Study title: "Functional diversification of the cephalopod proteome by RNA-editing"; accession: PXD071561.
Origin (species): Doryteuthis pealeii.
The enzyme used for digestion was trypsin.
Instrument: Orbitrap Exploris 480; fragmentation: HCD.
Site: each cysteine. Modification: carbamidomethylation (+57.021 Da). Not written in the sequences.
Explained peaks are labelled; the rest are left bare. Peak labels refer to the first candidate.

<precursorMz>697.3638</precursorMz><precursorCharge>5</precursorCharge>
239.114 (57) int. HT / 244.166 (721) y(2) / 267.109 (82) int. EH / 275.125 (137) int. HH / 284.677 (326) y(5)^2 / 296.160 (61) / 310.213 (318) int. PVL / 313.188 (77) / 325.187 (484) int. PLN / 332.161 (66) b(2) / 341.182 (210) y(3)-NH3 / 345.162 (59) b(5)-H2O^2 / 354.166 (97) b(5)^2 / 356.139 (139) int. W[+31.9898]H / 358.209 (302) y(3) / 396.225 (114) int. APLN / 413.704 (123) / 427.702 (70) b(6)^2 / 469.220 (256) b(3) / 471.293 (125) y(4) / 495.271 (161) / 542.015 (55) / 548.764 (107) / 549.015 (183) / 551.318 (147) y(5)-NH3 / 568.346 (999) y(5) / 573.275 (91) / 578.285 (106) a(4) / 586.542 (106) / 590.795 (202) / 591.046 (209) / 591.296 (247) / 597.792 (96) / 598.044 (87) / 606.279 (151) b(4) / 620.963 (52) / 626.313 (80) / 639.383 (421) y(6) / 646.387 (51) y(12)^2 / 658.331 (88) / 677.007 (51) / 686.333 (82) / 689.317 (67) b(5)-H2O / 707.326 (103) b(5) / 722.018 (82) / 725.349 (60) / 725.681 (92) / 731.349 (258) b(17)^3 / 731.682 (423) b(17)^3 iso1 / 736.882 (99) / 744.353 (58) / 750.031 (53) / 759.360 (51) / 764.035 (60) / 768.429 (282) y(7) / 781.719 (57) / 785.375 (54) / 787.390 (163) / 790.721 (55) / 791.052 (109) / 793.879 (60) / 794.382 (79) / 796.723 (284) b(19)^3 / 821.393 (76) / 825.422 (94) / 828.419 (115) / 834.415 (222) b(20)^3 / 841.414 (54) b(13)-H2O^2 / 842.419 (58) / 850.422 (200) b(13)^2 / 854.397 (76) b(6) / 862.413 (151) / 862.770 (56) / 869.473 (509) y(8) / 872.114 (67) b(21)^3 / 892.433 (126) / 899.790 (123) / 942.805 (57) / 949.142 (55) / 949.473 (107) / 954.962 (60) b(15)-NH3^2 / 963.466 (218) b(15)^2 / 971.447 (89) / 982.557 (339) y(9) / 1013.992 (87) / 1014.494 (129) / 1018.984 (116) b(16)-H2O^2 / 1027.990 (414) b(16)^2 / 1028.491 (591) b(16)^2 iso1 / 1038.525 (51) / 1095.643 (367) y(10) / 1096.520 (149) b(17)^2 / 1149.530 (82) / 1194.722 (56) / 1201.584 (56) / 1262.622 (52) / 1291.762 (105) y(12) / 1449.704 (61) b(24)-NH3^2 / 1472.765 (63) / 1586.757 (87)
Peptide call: IW[+31.9898]HHTFYNELRVAPEEHPVLLTEAPLNPK (prob. 0.85)
Modified residues: dioxidation on W2; Elemental formula: C161H240N42O45; Error: +1.2 ppm; Share of listed intensity explained: 67%; Backbone bonds with an ion: 18 of 28; From protein: Beta actin (A4D0I0); Position in protein: 85-113; Observed mass: 3481.783 Da; Stretches of unproven order: I1-W2, Y7-A13, P14-E15, P18-V19, P28-K29